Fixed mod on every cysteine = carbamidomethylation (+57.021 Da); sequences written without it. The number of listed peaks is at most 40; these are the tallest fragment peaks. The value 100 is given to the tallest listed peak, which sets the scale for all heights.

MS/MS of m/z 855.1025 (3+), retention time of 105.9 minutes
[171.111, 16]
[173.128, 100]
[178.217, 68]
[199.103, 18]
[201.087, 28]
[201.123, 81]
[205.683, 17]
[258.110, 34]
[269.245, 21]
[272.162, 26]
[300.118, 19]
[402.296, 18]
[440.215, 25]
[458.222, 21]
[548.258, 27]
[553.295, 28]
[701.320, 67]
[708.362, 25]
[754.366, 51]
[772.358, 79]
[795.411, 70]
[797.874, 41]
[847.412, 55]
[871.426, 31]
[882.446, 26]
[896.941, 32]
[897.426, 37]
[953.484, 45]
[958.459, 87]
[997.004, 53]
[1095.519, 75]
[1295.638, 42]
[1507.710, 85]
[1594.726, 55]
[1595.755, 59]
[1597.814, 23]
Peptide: SLAEGLSLVVSPDSIHSVAPENEGR
Assignment confidence: 0.99
Next best: none in contention
Matched intensity: 76%; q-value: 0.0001; Neutral mass: 2562.286 Da; Specificity: one end was not made by the enzyme; Order taken from the database: S1-L2, E4-G5, P12-D13, S14-I15, P20-R25
Labelled peaks:
171.111: internal-GL
173.128: a2
201.087: internal-AE
201.123: b2
258.110: internal-AEG
272.162: b3
300.118: internal-SPD
440.215: b5-H2O
458.222: b5
548.258: y10^2
553.295: b6-H2O
701.320: y6
754.366: y14^2
772.358: y7
797.874: y15^2
847.412: y16^2
871.426: y8
896.941: y17^2
953.484: y18^2
958.459: y9
997.004: y19^2
1095.519: y10
1295.638: y12
1507.710: y14
1594.726: y15

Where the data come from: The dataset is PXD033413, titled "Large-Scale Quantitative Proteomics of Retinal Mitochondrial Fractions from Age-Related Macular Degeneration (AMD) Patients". The material is from Homo sapiens. Sample conditions: material: retinal pigment epithelium, organelle-enriched fraction; clinical group: early AMD (Minnesota Grading System stage 2). Cleavage enzyme: trypsin. Measurements were performed with Orbitrap Fusion Lumos as the instrument.